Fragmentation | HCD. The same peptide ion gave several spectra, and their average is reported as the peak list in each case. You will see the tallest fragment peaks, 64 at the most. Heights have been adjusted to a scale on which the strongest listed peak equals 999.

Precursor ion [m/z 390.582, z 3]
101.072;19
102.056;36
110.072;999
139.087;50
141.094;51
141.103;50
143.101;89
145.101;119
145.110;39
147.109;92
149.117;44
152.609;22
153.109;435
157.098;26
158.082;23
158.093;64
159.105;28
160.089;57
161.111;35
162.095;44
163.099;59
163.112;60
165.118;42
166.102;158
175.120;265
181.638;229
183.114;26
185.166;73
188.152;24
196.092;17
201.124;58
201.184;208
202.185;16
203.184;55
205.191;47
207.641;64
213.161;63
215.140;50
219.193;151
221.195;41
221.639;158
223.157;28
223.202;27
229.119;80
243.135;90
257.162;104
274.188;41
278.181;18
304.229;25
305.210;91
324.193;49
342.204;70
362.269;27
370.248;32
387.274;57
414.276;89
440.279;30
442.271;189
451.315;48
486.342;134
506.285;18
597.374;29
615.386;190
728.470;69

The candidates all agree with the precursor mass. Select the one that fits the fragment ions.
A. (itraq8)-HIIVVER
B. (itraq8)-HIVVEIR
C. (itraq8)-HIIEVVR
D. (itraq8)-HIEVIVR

(D)
The b and y ion matches total 6 for A, 6 for B, 7 for C and 9 for D.

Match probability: 0.99
Peak assignments:
102.056,imm(E)
110.072,imm(H)
158.093,y1-17
175.120,y1
185.166,internal VI-28
201.124,internal EV-28
213.161,internal VI
215.140,internal IE-28
221.639,b1(2+)
229.119,internal EV
243.135,internal IE
257.162,y2-17
274.188,y2
278.181,b2(2+)
305.210,whole tag
324.193,internal IEV-18
342.204,internal IEV
370.248,y3-17
387.274,y3
414.276,a1
442.271,b1
486.342,y4
597.374,y5-18
615.386,y5
728.470,y6